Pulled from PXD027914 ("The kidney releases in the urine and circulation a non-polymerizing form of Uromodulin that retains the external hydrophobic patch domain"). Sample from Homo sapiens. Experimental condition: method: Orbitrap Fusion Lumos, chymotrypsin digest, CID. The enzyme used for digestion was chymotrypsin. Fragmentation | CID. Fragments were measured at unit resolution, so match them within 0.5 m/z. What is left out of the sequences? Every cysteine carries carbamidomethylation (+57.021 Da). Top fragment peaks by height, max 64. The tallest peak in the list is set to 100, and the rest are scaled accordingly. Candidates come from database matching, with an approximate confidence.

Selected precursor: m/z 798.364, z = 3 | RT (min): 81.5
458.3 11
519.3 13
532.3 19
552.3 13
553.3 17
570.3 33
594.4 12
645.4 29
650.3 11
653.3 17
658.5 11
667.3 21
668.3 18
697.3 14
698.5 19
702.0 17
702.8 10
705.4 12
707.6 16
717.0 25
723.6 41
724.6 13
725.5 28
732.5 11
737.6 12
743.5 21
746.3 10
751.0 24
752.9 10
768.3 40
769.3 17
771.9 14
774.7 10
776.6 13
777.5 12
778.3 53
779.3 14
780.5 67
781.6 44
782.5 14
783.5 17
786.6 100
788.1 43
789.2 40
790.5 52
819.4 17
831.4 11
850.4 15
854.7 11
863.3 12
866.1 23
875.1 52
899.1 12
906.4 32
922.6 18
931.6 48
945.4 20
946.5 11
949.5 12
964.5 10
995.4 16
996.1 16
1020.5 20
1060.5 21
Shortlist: {"EACHVAGAPPGTGQDNWLQTHF": "99%"}
Chemical formula: C104H149N31O33S; Theoretical neutral mass: 2392.0655 Da; Matched intensity: 25%; From protein: Ephrin type-B receptor 6 (EPHB6, O15197); Position in protein: 73-94; Taxon: Homo sapiens; Observed mass: 2392.070 Da
Identified fragments:
y4: 532.3
y5: 645.4
y6: 831.4
y7: 945.4
y8: 1060.5
y13^2: 751.0
y17^2: 899.1
b14^2: 667.3
b17^2: 875.1
b18^2: 931.6
b19^2: 995.4
b6-H2O: 650.3
b8-H2O: 778.3
b8-H2O isotope: 779.3
y7 isotope: 946.5